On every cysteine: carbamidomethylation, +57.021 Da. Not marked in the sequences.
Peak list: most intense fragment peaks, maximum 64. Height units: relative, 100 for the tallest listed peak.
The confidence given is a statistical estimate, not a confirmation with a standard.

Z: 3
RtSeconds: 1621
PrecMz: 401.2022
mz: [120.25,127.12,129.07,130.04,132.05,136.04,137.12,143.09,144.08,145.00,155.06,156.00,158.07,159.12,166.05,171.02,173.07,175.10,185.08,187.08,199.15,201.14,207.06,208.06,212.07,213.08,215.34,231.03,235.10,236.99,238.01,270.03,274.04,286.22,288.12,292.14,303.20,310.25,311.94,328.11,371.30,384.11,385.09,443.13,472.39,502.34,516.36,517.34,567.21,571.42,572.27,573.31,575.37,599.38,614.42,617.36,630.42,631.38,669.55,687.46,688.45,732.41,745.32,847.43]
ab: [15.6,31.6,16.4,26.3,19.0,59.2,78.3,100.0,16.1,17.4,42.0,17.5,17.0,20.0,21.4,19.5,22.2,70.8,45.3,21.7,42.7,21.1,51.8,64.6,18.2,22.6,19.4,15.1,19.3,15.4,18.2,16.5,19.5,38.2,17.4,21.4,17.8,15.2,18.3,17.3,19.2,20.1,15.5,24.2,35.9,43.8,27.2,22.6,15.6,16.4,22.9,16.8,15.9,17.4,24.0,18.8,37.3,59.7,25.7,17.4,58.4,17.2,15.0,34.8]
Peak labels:
155.06 y1+
292.14 y2+
502.34 y4+
617.36 y5+
732.41 y6+
847.43 y7+
201.14 b2+
137.12 y1-H2O+
173.07 a2+
Best candidate: LSGPDDDPLHK[+8.0142]
Conf.: good, 90%
Modified residues: a heavy SILAC label on K11
Mass error: -1.5 ppm
Intensity explained: 17%
Backbone bonds with an ion: 7 of 10
Protein: Dipeptidyl peptidase 9 (DPP9, Q86TI2)
Residues: 577-587
Neutral mass: 1200.585 Da

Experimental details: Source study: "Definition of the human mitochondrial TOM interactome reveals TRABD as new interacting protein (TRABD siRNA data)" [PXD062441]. organism=Homo sapiens. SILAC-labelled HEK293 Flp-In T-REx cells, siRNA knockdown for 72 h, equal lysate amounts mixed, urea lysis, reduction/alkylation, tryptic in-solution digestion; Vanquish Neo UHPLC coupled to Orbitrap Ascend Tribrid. The sample: strain: HEK293 Flp-In T-REx; material: whole cell lysate; medium: SILAC DMEM high glucose with 10% dialyzed FBS; time: 72 h after siRNA transfection; silac mix: TRABD siRNA versus non-targeting siRNA. Peptides were produced with trypsin as the protease. Recorded with HCD fragmentation (instrument: Orbitrap Ascend). Fragments were measured at unit resolution, so match them within 0.5 m/z.